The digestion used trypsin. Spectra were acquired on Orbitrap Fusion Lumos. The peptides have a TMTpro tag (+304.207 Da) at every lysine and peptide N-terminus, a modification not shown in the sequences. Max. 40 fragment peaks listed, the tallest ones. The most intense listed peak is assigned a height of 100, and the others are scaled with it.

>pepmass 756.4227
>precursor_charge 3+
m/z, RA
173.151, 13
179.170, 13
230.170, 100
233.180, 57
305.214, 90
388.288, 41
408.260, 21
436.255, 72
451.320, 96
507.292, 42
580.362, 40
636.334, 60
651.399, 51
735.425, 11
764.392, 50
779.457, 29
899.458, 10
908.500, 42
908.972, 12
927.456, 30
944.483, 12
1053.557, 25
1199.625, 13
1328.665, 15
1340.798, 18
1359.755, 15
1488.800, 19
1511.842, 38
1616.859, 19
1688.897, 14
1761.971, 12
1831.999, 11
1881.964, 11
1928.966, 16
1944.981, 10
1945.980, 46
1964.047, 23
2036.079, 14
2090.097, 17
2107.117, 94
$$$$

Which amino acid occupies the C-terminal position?
Lysine (K).

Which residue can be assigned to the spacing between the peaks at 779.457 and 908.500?
That is a gap of 129.043, so it matches glutamate (E) (residue mass 129.043).

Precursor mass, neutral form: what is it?
Using (m/z − 1.00728) × 3, the mass is 2266.246 Da.

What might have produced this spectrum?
{"MAEQYKEQAEK": "99%"}

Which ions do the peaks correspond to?
tag ion 305.214; a1 408.260; b1 436.255; y1 451.320; b2 507.292; y2 580.362; b3 636.334; y3 651.399; b4 764.392; y4 779.457; a5 899.458; y5 908.500; b10^2+ 908.972; b5 927.456; y6 1340.798; b6 1359.755; b7 1488.800; b8 1616.859; y10 1831.999